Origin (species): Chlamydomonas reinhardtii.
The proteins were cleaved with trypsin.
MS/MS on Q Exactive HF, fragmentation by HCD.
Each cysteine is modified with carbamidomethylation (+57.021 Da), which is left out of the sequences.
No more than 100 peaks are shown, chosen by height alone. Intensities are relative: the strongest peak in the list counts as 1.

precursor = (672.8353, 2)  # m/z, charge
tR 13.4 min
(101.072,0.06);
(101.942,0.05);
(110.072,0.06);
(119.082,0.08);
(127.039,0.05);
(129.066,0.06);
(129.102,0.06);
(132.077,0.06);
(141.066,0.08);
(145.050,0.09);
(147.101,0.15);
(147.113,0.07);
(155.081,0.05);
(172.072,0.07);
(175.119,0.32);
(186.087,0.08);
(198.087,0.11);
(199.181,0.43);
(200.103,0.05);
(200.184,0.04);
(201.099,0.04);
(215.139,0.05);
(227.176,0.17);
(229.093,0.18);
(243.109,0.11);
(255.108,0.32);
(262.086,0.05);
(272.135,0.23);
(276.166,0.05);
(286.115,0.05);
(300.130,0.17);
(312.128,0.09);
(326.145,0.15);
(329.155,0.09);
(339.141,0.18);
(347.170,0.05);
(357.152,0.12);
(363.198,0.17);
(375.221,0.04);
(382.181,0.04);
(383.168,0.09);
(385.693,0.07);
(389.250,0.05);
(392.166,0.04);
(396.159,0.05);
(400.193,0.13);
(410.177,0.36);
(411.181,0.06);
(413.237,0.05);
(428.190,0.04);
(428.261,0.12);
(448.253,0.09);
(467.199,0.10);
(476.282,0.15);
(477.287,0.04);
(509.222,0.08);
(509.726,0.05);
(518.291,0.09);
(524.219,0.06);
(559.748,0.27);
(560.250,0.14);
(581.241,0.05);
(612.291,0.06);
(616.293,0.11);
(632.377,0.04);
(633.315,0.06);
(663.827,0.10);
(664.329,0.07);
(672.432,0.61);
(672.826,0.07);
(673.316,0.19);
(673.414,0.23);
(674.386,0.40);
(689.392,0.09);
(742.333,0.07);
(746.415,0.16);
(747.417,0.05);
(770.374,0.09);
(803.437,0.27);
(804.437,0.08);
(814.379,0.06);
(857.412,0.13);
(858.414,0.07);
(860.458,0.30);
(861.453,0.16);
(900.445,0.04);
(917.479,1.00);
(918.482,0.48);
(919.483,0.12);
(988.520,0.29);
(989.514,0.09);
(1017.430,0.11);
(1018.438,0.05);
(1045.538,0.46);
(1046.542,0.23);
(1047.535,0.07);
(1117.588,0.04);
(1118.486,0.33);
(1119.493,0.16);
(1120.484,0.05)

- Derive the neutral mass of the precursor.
  The calculation (m/z − 1.00728) × 2 returns 1343.656 Da.

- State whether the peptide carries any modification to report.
  No, none to report.

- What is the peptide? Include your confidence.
  - GGGGAGAGGGGGGVLSTR, probability 99%

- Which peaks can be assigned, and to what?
  GA-CO internal 101.072
GA internal 129.066
b3 172.072
y1 175.119
GGA internal 186.087
AGA internal 200.103
a4 201.099
b4 229.093
GGGA internal 243.109
a5 272.135
y2 276.166
b5 300.130
a6 329.155
b6-H2O 339.141
b6 357.152
y3 363.198
a7 400.193
b7-H2O 410.177
b7-H2O iso1 411.181
b7 428.190
b8-H2O 467.199
y4 476.282
y4 iso1 477.287
b9-H2O 524.219
b10-H2O 581.241
y6 632.377
p-H2O++ 663.827
p-H2O++ iso1 664.329
y7 689.392
y8 746.415
y8 iso1 747.417
y9 803.437
y9 iso1 804.437
y10 860.458
y10 iso1 861.453
y11-NH3 900.445
y11 917.479
y11 iso1 918.482
y11 iso2 919.483
y12 988.520
y13 1045.538
y13 iso1 1046.542

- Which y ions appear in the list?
  y1, y2, y3, y4, y6, y7, y8, y9, y10, y11, y12 and y13.